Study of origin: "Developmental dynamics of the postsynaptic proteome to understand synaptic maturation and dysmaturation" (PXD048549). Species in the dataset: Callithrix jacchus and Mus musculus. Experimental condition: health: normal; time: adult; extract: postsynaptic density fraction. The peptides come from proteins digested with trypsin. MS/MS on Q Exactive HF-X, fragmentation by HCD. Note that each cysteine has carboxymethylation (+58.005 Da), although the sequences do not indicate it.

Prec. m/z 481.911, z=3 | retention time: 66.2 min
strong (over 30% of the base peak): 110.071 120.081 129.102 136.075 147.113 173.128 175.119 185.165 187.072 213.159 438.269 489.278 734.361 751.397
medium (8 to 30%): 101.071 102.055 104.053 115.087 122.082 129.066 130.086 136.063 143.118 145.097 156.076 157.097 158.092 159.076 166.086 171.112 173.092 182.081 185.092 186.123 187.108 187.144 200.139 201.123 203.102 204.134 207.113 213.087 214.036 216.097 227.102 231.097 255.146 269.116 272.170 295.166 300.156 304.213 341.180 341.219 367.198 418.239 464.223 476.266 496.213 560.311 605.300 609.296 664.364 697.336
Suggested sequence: HDATALSSTAAATAR
How sure: fairly confident
Next best: none found
Modified residues: none
Chemical formula: C58H98N20O23
Explained intensity: 14%
Cleavages seen: 6 of 14
Protein match: Bassoon presynaptic cytomatrix protein (BSN, F6T4B8)
Position in protein: 2650-2664
Assignments: 175.119 [y1]; 418.239 [y4]; 489.278 [y5]; 560.311 [y6]; 496.213 [b5]; 609.296 [b6]; 158.092 [y1-17]; 110.071 [imm(H)]